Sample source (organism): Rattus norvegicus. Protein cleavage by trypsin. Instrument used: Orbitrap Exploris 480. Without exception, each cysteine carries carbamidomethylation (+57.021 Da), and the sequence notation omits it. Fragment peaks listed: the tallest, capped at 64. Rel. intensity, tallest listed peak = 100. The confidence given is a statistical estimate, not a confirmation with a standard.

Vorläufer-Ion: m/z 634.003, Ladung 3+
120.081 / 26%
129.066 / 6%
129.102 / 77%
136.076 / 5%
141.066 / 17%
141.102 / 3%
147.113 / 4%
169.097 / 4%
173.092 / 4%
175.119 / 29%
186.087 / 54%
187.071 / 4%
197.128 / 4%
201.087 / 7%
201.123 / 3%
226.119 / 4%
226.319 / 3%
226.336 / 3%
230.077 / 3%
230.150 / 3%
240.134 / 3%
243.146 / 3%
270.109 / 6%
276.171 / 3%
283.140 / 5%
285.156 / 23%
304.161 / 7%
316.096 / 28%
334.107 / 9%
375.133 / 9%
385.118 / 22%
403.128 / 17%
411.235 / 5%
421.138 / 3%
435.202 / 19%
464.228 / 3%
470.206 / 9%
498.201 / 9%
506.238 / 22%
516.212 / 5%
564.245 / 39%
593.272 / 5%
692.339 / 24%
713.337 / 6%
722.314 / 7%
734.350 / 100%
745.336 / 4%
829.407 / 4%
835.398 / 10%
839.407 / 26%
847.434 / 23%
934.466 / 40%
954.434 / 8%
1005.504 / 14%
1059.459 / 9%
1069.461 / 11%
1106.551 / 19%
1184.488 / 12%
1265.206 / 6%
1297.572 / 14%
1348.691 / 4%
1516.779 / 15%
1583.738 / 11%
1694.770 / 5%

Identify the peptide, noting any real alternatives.
- GQVVPANKTGILEESMAR, probability 99%

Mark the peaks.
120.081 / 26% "?"
129.066 / 6% "?"
129.102 / 77% "?"
136.076 / 5% "?"
141.066 / 17% "?"
141.102 / 3% "?"
147.113 / 4% "?"
169.097 / 4% "?"
173.092 / 4% "?"
175.119 / 29% "y1"
186.087 / 54% "b2"
187.071 / 4% "?"
197.128 / 4% "?"
201.087 / 7% "?"
201.123 / 3% "?"
226.119 / 4% "?"
226.319 / 3% "?"
226.336 / 3% "?"
230.077 / 3% "?"
230.150 / 3% "?"
240.134 / 3% "?"
243.146 / 3% "?"
270.109 / 6% "?"
276.171 / 3% "?"
283.140 / 5% "internal PAN"
285.156 / 23% "b3"
304.161 / 7% "?"
316.096 / 28% "?"
334.107 / 9% "?"
375.133 / 9% "?"
385.118 / 22% "?"
403.128 / 17% "?"
411.235 / 5% "internal PANK"
421.138 / 3% "?"
435.202 / 19% "?"
464.228 / 3% "y4"
470.206 / 9% "?"
498.201 / 9% "?"
506.238 / 22% "?"
516.212 / 5% "?"
564.245 / 39% "?"
593.272 / 5% "y5"
692.339 / 24% "?"
713.337 / 6% "?"
722.314 / 7% "y6"
734.350 / 100% "?"
745.336 / 4% "?"
829.407 / 4% "?"
835.398 / 10% "y7"
839.407 / 26% "?"
847.434 / 23% "?"
934.466 / 40% "?"
954.434 / 8% "?"
1005.504 / 14% "y9"
1059.459 / 9% "?"
1069.461 / 11% "?"
1106.551 / 19% "y10"
1184.488 / 12% "?"
1265.206 / 6% "?"
1297.572 / 14% "?"
1348.691 / 4% "y12"
1516.779 / 15% "y14"
1583.738 / 11% "?"
1694.770 / 5% "?"
Probably mixed in: EGM(ox)SIVEAMER [z=2] - 187.071 [b2] | 304.161 [y2] | 334.107 [b3] | 421.138 [b4] | 435.202 [y3] | 506.238 [y4] | 734.350 [y6] | 847.434 [y7] | 934.466 [y8]